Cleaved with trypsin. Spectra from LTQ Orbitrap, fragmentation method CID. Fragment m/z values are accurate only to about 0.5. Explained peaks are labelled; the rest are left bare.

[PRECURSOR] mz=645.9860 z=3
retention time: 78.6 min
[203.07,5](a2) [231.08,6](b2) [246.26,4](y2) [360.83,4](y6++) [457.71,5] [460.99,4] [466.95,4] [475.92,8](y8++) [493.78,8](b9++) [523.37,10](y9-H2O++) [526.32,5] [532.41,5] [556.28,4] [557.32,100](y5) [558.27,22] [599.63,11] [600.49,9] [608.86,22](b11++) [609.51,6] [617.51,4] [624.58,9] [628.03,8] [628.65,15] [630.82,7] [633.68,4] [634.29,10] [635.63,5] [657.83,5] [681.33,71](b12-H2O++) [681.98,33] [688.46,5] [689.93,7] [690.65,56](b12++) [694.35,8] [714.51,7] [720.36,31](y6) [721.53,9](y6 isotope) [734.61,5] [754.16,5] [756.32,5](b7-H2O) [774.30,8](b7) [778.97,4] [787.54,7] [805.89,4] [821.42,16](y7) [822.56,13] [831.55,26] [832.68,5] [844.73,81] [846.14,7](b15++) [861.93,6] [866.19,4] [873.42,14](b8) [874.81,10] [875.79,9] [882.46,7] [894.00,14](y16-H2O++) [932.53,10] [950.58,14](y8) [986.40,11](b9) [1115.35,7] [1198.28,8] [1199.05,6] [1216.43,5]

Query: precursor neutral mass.
1934.936 Da, from (m/z − 1.00728) × 3.

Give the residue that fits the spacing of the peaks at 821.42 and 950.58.
The spacing comes out at 129.16. That corresponds to glutamate (E), residue mass 129.04.

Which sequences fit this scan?
MVDDAIEVIETYPDVAR (almost certain)

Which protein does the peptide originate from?
Putative nitrogen fixation protein (GGE66_006836, A0A7W9ZZQ3, Rhizobium leguminosarum), residues 144 to 160; the same sequence is also encoded elsewhere (other genes: 2).

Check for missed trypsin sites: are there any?
Missed sites: 0.

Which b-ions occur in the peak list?
b2, b7, b8, b9, b11, b12 and b15.